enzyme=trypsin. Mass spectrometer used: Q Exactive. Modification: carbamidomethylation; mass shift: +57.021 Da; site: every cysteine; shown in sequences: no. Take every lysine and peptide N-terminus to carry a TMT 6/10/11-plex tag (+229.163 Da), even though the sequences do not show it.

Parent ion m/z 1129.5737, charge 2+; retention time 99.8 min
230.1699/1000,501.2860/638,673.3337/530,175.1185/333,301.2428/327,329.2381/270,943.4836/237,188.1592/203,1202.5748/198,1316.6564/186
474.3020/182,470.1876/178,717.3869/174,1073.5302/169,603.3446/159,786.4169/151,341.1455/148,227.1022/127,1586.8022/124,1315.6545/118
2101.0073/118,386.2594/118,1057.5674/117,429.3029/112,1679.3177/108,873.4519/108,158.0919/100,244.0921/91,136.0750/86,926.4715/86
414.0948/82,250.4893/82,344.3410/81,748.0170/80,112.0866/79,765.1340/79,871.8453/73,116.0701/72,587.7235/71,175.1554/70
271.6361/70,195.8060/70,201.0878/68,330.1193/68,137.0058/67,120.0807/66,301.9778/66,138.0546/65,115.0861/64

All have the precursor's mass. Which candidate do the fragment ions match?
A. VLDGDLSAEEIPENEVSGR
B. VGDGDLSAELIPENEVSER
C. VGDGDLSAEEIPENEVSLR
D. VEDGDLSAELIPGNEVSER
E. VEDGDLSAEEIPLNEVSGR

C (VGDGDLSAEEIPENEVSLR). The matched b and y ions number 2 for A, 8 for B, 14 for C, 2 for D and 2 for E.

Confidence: almost certain
Fragment annotation:
112.0866  immonium R-NH3
158.0919  y1-NH3
175.1185  y1
201.0878  int. AE
227.1022  int. PE
230.1699  whole tag
244.0921  int. EN
301.2428  a1
329.2381  b1
341.1455  int. PEN
386.2594  b2
470.1876  int. PENE
474.3020  y4
501.2860  b3
603.3446  y5
673.3337  b5
717.3869  y6
786.4169  b6
873.4519  b7
926.4715  b8-H2O
943.4836  y8
1073.5302  b9
1202.5748  b10
1315.6545  b11
1316.6564  b11 isotope